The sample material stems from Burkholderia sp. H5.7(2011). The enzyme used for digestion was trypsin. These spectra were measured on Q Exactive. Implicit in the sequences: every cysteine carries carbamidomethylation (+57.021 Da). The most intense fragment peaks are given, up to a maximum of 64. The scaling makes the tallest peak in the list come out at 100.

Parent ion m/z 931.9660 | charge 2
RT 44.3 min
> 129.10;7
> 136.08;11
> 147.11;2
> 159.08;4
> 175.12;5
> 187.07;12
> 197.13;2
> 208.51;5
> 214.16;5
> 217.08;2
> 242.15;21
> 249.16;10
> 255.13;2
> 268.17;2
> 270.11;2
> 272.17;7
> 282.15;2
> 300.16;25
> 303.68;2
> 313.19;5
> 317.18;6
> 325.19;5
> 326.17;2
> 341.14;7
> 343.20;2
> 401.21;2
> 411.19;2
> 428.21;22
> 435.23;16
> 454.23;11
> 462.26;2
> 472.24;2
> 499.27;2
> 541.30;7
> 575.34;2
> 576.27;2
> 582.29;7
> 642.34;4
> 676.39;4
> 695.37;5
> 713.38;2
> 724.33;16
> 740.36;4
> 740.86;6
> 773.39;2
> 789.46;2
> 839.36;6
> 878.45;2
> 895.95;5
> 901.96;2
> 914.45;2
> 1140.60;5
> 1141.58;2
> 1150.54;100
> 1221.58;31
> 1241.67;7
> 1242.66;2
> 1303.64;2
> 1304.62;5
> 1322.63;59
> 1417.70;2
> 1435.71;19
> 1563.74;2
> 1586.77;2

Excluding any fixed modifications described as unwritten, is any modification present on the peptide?
None.

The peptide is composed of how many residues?
Its length is 17 residues.

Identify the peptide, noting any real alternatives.
DALQITAPTLDPSDYSR
Confidence: 99%

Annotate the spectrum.
| m/z | ion |
|---|---|
| 136.08 | imm(Y) |
| 159.08 | a(2) |
| 175.12 | y(1) |
| 187.07 | b(2) |
| 214.16 | int(LQ-CO) |
| 242.15 | int(LQ) |
| 282.15 | b(3)-H2O |
| 300.16 | b(3) |
| 313.19 | int(ALQ) |
| 325.19 | int(QIT-H2O) |
| 326.17 | int(LDP) |
| 343.20 | int(QIT) |
| 411.19 | b(4)-NH3 |
| 428.21 | b(4) |
| 541.30 | b(5) |
| 642.34 | b(6) |
| 695.37 | b(7)-H2O |
| 713.38 | b(7) |
| 724.33 | y(6) |
| 773.39 | y(14)-H2O 2+ |
| 839.36 | y(7) |
| 1150.54 | y(10) |
| 1221.58 | y(11) |
| 1304.62 | y(12)-H2O |
| 1322.63 | y(12) |
| 1417.70 | y(13)-H2O |
| 1435.71 | y(13) |
Another precursor seems to contribute: LYDTETSTYITLTDVK (2+), giving y(1) 147.11, y(4) 462.26, y(5) 575.34, y(6) 676.39, y(14) 1586.77